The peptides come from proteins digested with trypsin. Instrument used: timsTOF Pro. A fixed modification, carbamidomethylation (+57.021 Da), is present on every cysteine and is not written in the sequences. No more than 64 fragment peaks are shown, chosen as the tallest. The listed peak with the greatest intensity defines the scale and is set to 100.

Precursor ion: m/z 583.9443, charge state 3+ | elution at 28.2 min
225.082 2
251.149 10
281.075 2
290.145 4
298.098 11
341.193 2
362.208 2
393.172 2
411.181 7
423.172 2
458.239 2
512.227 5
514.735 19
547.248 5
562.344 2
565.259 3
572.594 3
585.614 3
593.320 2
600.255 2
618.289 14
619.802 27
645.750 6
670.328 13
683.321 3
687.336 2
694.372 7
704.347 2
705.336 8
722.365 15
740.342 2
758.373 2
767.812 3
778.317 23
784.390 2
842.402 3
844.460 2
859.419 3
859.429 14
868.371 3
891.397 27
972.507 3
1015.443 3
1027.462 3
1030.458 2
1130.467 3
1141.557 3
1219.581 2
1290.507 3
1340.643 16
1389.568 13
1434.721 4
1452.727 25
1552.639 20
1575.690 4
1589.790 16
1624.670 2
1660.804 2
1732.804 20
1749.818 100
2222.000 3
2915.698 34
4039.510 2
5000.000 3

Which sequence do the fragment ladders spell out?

Precursor: m/z 583.9443; charge: 3+; neutral mass: 1748.811 Da.

y series, read from the C-terminus, beginning at water plus a proton (19.018):
y2 290.145: +271.127 = possibly D + R (order not shown)
y4 547.248: +257.103 = possibly A + W, or C(+57.02) + P, or E + Q (order not shown)
y5 618.289: +71.041 = A
y6 778.317: +160.028 = C(+57.02)
y7 891.397: +113.080 = L/I
y9 1141.557: +250.160 = possibly H + L/I (order not shown)
y? 1452.727: +311.170 = an open gap
y? 1589.790: +137.063 = H
Interval from the last y ion to the full peptide (MH+): 160.03 = C(+57.02)

b ions: N-terminus first, starting mass one proton (1.007):
b2 298.098: +297.091 = possibly C(+57.02) + H (order not shown)
b3 411.181: +113.083 = L/I
b4 512.227: +101.046 = T
b6 722.365: +210.138 = possibly L/I + P (order not shown)
b7 859.429: +137.064 = H
b8 972.507: +113.078 = L/I
b? 1575.690: +603.183 = an open gap
Interval from the last b ion to the full peptide (MH+ less H2O): 156.12 = R

Between the cleavages of b 512.227 and y 1141.557, by the precursor mass: 97.04 = P
Between the cleavages of b 722.365 and y 1141.557, by the precursor mass: 113.10 = L/I
Between the cleavages of b 1575.690 and y 290.145, by the precursor mass: 115.01 = D

Combined: CHLTPLHLCA{257.103}DR. These steps give only the mass of each gap. Each L may be isoleucine.

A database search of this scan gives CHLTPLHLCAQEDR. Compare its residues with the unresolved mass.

QE weighs 257.101, for the gap of 257.103.
Calculated mass 1748.809 Da; observed 1748.811 Da.

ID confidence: 99%
Identified fragments: 1749.818 = prec, 891.397 = y7, 619.802 = y10²⁺, 1452.727 = y12, 778.317 = y6, 514.735 = y8²⁺, 1589.790 = y13, 722.365 = b6, 859.429 = b7, 618.289 = y5, 670.328 = y11²⁺, 298.098 = b2, 251.149 = int HL, 411.181 = b3, 694.372 = a6, 512.227 = b4, 547.248 = y4, 1575.690 = b13, 1434.721 = y12-H2O, 290.145 = y2, 972.507 = b8, 1141.557 = y9, 393.172 = b3-H2O, 704.347 = b6-H2O